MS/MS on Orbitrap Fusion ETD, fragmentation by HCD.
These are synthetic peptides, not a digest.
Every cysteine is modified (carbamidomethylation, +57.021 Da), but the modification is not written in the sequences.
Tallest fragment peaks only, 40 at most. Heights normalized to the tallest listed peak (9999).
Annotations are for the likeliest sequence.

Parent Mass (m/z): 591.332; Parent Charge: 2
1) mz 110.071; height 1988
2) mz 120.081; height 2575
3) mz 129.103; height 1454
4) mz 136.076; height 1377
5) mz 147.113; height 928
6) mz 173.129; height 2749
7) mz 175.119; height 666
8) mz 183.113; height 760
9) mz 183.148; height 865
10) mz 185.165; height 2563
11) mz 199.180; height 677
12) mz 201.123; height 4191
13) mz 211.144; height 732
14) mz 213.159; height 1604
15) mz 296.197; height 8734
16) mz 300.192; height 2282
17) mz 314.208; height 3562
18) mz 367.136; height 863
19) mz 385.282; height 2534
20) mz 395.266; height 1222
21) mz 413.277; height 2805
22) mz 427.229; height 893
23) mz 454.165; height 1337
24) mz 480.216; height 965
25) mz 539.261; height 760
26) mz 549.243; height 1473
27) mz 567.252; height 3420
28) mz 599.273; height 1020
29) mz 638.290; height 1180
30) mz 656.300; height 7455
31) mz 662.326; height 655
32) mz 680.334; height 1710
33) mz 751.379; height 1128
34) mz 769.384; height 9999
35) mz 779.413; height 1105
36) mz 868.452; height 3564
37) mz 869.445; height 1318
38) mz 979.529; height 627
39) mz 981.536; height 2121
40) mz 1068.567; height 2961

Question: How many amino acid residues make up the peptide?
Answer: Number of residues: 12.

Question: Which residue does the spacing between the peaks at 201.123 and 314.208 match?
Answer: The observed gap, 113.085, agrees with the residue mass of leucine or isoleucine (L/I), 113.084.

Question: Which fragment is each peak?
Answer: 427.229 is y4; 599.273 is y6; 656.300 is y7; 769.384 is y8; 868.452 is y9; 981.536 is y10; 1068.567 is y11; 201.123 is b2; 314.208 is b3; 413.277 is b4; 979.529 is b10; 638.290 is y7-H2O; 751.379 is y8-H2O; 183.113 is b2-H2O; 296.197 is b3-H2O; 395.266 is b4-H2O; 173.129 is a2; 385.282 is a4; 185.165 is internal LV-CO; 213.159 is internal LV; 300.192 is internal SLV; 367.136 is internal GGDH; 110.071 is imm H; 869.445 is y9 13C

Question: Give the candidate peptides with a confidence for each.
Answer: ISLVLGGDHSLA (confident, 99%)

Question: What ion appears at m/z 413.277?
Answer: The ion b4 accounts for m/z 413.277: the first 4 residues (ISLV), charge 1+.

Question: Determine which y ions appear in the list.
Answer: y4, y6, y7, y8, y9, y10 and y11.

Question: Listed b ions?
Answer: b2, b3, b4 and b10.